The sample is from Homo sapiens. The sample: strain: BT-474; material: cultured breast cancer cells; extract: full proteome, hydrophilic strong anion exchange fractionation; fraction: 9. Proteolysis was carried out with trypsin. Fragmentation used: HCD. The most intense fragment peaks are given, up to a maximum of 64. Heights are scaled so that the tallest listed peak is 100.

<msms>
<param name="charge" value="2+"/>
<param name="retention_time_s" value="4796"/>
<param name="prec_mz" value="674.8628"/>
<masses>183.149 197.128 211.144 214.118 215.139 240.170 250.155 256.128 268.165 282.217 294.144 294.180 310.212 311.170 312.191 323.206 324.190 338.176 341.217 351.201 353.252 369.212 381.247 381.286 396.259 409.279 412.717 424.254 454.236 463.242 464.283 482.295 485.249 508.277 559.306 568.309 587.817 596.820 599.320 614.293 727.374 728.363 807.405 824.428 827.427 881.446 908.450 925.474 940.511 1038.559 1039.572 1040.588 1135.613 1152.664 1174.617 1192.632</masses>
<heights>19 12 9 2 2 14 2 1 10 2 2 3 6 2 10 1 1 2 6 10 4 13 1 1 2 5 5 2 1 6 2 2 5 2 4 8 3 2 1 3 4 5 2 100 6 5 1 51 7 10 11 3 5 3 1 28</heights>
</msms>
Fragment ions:
183.149	int PI-CO
197.128	int IT-H2O
211.144	int PI
214.118	b2
215.139	int IT
268.165	int GPI
294.180	int PIT-H2O
311.170	b3
312.191	int PIT
369.212	int GPIT
396.259	a4
412.717	y6++
424.254	b4
454.236	y7-H2O++
463.242	y7++
485.249	y3
559.306	y9-H2O++
568.309	y9++
587.817	y10-H2O++
596.820	y10++
614.293	y4
727.374	y5
807.405	y6-NH3
824.428	y6
908.450	y7-NH3
925.474	y7
1038.559	y8
1135.613	y9
1174.617	b10
1192.632	y10
Call: [Carbamyl]-IGPITPLEFYR
Est. probability: 99%
Next best: n/a
Mods: carbamylation on the N-terminus; Theoretical neutral mass: 1347.7187 Da; Backbone bonds with an ion: 9 of 10; Protein match: Bleomycin hydrolase (BLMH, Q13867); Taxon: Homo sapiens; Residues the ladder does not order: F9-Y10